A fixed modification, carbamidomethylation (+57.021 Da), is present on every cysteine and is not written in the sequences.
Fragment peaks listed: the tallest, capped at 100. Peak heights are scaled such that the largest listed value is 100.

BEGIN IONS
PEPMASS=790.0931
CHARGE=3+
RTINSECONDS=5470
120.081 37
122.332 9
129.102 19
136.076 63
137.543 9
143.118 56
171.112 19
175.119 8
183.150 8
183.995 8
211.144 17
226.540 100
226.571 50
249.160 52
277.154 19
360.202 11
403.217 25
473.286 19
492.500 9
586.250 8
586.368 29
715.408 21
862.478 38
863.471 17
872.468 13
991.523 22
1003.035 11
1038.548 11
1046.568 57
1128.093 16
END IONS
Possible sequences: {"LYSYVRPILSNAEFEILQGR": 0.99}
Modifications: none | Elemental formula: C109H170N28O31 | Precursor error: -0.5 ppm | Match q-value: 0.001 | Protein: DNA mismatch repair protein MutS (mutS, A0ABX5QUP0) | Residues: 544-563 | Organism: Fervidobacterium changbaicum | Residues whose order the peaks leave open: Y4-A12, Q18-G19
Fragment ions: 120.081: immonium F; 136.076: immonium Y; 175.119: y1+; 183.150: internal PI-CO; 211.144: internal PI; 249.160: a2+; 277.154: b2+; 360.202: y3+; 473.286: y4+; 586.368: y5+; 715.408: y6+; 862.478: y7+; 863.471: y15-NH3++; 991.523: y8+; 1003.035: y17++; 1046.568: y18++; 1128.093: y19++

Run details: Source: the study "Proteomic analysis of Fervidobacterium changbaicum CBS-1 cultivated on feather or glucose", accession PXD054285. Origin (species): Fervidobacterium changbaicum. Recorded for this sample: strain: CBS-1; genome: CP026721. Peptides were produced with trypsin as the protease. Mass spectrometer: Orbitrap Exploris 480.